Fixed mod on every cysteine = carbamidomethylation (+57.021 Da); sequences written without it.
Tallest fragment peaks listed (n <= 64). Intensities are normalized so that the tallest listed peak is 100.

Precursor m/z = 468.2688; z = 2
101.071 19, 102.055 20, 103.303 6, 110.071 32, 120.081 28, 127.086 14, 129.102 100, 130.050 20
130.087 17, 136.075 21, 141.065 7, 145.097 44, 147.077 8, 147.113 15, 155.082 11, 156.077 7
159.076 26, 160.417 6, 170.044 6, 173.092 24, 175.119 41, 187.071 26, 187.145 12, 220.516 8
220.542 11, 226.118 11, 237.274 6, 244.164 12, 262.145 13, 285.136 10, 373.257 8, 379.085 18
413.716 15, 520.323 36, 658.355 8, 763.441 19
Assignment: TADKFVVR - 95%
Modified residues: none; Elemental formula: C42H70N12O12; Calculated mass: 934.5236 Da; Error: -0.6 ppm; Matched intensity: 31%; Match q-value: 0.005; Measured neutral mass: 934.523 Da
Peaks accounted for:
175.119	y1
373.257	y3
520.323	y4
763.441	y6
173.092	b2
155.082	b2-H2O
145.097	a2
120.081	immonium F

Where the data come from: The digestion used trypsin. Recorded on Orbitrap Fusion. Charge deconvolution was applied to those fragments whose charge was readable.